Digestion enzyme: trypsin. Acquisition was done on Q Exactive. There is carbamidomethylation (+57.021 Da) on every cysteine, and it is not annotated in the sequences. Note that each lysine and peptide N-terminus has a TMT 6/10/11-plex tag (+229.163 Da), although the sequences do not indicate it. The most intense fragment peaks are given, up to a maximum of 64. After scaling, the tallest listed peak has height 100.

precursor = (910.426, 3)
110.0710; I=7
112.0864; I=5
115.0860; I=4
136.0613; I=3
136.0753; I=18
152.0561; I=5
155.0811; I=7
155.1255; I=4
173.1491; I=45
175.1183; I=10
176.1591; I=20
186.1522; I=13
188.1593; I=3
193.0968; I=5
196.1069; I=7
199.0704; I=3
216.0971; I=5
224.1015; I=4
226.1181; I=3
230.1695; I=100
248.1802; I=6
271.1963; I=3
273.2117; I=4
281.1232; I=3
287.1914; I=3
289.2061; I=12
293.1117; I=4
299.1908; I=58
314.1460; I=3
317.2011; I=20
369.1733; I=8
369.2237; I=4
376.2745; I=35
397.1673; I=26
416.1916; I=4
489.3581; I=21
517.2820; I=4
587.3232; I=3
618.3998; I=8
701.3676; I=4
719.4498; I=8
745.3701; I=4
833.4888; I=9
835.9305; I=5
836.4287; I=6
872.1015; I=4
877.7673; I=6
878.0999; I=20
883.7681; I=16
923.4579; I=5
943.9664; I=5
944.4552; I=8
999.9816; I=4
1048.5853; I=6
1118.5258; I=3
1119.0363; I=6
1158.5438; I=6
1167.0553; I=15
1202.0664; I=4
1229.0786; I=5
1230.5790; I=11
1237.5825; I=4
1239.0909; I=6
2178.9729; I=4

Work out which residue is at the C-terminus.
K, that is, lysine.

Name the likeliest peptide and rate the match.
S[Phospho]PGYESESSRYESQNTELK (99%)

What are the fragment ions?
  112.09 imm R-NH3
  136.08 imm Y
  230.17 cleaved tag
  369.17 a1+
  376.27 y1+
  397.17 b1+
  489.36 y2+
  618.40 y3+
  719.45 y4+
  745.37 b5-H3PO4+
  833.49 y5+
  835.93 y12++
  836.43 y12++ isotope
  877.77 parent-H3PO4+++
  943.97 y14++
  999.98 y15-NH3++
  1048.59 y7+
  1118.53 y17++
  1119.04 y17++ isotope
  1158.54 y18-NH3++
  1167.06 y18++

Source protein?
Zinc finger protein 768 (ZNF768, Q9H5H4), residues 139 to 157.

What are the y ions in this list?
y1, y2, y3, y4, y5, y7, y12, y14, y17 and y18.

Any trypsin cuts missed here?
The count is 1, after R10.

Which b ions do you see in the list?
b1.